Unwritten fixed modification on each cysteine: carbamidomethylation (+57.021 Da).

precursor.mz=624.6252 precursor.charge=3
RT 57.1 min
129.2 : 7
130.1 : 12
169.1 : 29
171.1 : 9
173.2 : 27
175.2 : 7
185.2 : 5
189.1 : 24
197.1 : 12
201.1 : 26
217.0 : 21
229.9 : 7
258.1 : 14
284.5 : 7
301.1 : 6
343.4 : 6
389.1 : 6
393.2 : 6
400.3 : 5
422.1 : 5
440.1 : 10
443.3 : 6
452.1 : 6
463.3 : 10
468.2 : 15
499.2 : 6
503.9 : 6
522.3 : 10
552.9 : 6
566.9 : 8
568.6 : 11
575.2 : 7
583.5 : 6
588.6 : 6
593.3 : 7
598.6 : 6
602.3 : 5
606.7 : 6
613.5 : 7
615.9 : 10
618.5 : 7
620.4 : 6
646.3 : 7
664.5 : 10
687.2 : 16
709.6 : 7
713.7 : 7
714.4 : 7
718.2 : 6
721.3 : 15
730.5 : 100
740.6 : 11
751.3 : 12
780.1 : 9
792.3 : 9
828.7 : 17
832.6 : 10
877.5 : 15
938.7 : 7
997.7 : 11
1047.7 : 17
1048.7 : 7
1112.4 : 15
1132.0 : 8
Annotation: y1 (175.2), a2 (189.1), y3²⁺ (197.1), b2 (217.0), y3 (393.2), y9²⁺ (499.2), y4 (522.3), y5-H2O (575.2), y5 (593.3), y6-H2O (646.3), y6 (664.5), y13-H2O²⁺ (721.3), y13²⁺ (730.5), b14²⁺ (740.6), y7 (751.3), y14²⁺ (780.1), y15²⁺ (828.7), y9 (997.7), y10 (1112.4)
Assignment: SEPVPLHDDMSAAEAFR
How sure: 0.99
Runners-up: none
PTMs: none
Formula: C80H122N22O28S
Calculated monoisotopic mass: 1870.8520 Da
Intensity explained: 42%
Observed mass: 1870.854 Da

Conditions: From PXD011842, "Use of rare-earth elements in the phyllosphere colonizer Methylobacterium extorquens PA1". The analysed material came from Methylorubrum extorquens PA1. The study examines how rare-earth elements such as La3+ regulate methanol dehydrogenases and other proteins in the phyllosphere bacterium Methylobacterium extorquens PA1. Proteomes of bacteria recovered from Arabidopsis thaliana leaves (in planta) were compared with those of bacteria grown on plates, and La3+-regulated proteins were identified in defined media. Sample conditions: strain: PA1; material: bacterial cells. Proteins were cut into peptides with trypsin. Measured on Orbitrap Fusion (HCD). Low-resolution MS/MS; allow 0.5 m/z on fragment masses.